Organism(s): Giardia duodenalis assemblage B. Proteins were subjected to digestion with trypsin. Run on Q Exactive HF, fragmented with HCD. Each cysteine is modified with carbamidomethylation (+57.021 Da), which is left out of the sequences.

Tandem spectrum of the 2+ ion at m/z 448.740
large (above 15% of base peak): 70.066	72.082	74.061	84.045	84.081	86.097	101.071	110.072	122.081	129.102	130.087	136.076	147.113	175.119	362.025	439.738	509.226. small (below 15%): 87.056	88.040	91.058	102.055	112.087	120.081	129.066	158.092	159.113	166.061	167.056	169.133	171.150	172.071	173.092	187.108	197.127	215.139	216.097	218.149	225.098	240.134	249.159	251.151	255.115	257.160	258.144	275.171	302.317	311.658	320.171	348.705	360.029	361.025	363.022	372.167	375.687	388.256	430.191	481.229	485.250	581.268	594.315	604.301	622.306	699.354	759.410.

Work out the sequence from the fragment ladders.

The precursor appears at m/z 448.740 with charge 2+; its neutral mass is 895.465 Da.

y ladder, starting at 19.018 for water plus a proton, read from the C-terminus:
y1 147.113: +128.095 = K
y2 275.171: +128.058 = Q
y3 388.256: +113.085 = L/I
y? 759.410: +371.154 = residues not identified by this step
Delta mass, final y ion to intact peptide (MH+): 137.06 = H

b ladder (N-terminus first), start = proton (1.007):
b2 225.098: +224.091 = possibly H + S (order not shown)
b3 372.167: +147.069 = F
b4 509.226: +137.059 = H
b5 622.306: +113.080 = L/I
What is left from the last b ion to MH+ less water: 256.16 = possibly K + Q (order not shown)

From b 225.098, y 759.410 and the neutral mass: 87.03 = S

The peptide that matches is HSFHLQK, with a calculated mass of 895.466 Da. The steps do not tell L from I, so the letters chosen there are not shown by the ladders.

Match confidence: high
Matched peaks:
* 84.045 = imm(Q-NH3)
* 84.081 = imm(K-NH3)
* 86.097 = imm(L/I)
* 101.071 = imm(Q)
* 110.072 = imm(H)
* 120.081 = imm(F)
* 129.102 = y1-H2O
* 130.087 = y1-NH3
* 147.113 = y1
* 225.098 = b2
* 251.151 = HL internal
* 255.115 = b4²⁺
* 257.160 = y2-H2O
* 258.144 = y2-NH3
* 275.171 = y2
* 311.658 = b5²⁺
* 372.167 = b3
* 375.687 = b6²⁺
* 388.256 = y3
* 439.738 = precursor-H2O²⁺
* 481.229 = a4
* 485.250 = SFHL internal
* 509.226 = b4
* 594.315 = a5
* 604.301 = b5-H2O
* 622.306 = b5
* 759.410 = y6